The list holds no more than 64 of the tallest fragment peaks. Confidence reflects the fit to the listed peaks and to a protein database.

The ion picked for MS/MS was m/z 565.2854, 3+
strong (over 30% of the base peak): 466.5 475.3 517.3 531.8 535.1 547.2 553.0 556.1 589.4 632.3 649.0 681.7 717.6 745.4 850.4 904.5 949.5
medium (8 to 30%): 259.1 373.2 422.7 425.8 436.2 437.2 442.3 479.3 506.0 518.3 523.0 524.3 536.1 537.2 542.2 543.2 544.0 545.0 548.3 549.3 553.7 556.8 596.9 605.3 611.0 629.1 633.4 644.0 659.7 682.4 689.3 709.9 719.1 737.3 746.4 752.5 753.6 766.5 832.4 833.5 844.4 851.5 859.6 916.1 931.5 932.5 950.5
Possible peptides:
1. QPYNSFLVLDPGDTK 90%
Mass error: -0.9 ppm
Share of listed intensity explained: 48%
Cleavages seen: 6 of 14
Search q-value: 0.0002
Peak annotations:
259.1,y5²⁺
373.2,y7²⁺
422.7,y8²⁺
425.8,b7²⁺
475.3,b8²⁺
479.3,y9²⁺
517.3,y5
518.3,y5+i
531.8,b9²⁺
553.0,y10²⁺
589.4,b10²⁺
632.3,y6
633.4,y6+i
737.3,b6
745.4,y7
746.4,y7+i
844.4,y8
850.4,b7
851.5,b7+i
931.5,b8-H2O
949.5,b8
950.5,b8+i

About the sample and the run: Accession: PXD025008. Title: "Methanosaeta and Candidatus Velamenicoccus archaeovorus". Experimental condition: run type: fraction series; organism: Methanosaeta and Candidatus Velamenicoccus archaeovorus (enrichment culture); material: cells; medium: methanogenic medium with limonene as carbon source; extract: 10 000 S pellet (10kS cells); fraction: gel slice 02. The digest was prepared with trypsin. Measured on LTQ Orbitrap Velos (CID). Fragment m/z values are accurate only to about 0.5.